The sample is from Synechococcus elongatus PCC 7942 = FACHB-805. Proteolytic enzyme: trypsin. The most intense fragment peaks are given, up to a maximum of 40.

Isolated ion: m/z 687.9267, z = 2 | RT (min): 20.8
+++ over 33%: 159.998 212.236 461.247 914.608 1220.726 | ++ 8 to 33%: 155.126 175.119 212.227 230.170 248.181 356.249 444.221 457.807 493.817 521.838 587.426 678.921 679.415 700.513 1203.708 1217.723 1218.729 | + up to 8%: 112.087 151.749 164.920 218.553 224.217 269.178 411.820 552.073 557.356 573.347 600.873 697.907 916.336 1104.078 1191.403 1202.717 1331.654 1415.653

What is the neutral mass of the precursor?
Mass (neutral) 1373.839 Da, computed as (m/z − 1.00728) × 2.

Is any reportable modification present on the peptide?
Affirmative: a TMT 6/10/11-plex tag on the N-terminus and a TMT 6/10/11-plex tag on K1.

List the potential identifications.
[+229.1629]-K[+229.1629]IVDQASR (confident)

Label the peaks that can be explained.
y1+ 175.119; y4+ 461.247; b1+ 587.426; b2+ 700.513; b4+ 914.608; b4++ 457.807; b5++ 521.838; b6++ 557.356; b7++ 600.873; y4-NH3+ 444.221; parent-H2O++ 678.921; parent-NH3++ 679.415; imm(R-NH3) 112.087; cleaved tag 230.170

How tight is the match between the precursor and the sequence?
Error in ppm: -0.6 (calculated m/z 687.9271).